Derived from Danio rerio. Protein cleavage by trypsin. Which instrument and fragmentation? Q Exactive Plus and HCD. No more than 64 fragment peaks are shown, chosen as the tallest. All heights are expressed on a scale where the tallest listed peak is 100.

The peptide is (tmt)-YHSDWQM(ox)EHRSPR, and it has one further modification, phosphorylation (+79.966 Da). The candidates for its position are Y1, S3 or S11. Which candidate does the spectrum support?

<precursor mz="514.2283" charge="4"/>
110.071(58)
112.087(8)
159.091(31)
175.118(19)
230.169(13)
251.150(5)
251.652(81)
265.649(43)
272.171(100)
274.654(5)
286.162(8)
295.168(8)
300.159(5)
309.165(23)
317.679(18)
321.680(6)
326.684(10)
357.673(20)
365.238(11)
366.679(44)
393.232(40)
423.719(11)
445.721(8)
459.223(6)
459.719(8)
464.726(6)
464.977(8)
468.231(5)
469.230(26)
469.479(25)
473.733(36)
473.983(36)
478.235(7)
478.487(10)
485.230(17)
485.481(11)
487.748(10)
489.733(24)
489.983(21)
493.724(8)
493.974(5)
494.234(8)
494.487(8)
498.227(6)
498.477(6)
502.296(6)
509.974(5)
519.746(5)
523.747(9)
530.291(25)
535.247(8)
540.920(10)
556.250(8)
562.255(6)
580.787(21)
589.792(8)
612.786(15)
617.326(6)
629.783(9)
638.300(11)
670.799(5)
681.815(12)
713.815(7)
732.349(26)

The modification must be on S11, not on S3, to fit b(3)^2+ at 309.165, b(4)^2+ at 366.679 and b(4) at 732.349. b(2)^2+ at 265.649, b(4)^2+ at 366.679 and b(1) at 393.232 will fit S11 but will not fit Y1. The position is S11, as in (tmt)-YHSDWQM(ox)EHRS(ph)PR.

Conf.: 99%
Annotated peaks:
175.12  y(1)
272.17  y(2)
393.23  b(1)
530.29  b(2)
265.65  b(2)^2+
617.33  b(3)
309.17  b(3)^2+
732.35  b(4)
366.68  b(4)^2+
459.72  b(5)^2+
523.75  b(6)^2+
317.68  y(5)-H3PO4^2+
519.75  y(8)-H3PO4^2+
612.79  y(9)-H3PO4^2+
713.82  y(11)-H3PO4^2+
300.16  b(3)-H2O^2+
357.67  b(4)-H2O^2+
365.24  a(1)
502.30  a(2)
489.73  precursor-H3PO4^4+
498.23  precursor-CH4SO^4+
509.97  precursor-NH3^4+
110.07  imm. H
112.09  imm. R-NH3
159.09  imm. W
230.17  tag ion
489.98  precursor-H3PO4^4+ iso1
498.48  precursor-CH4SO^4+ iso1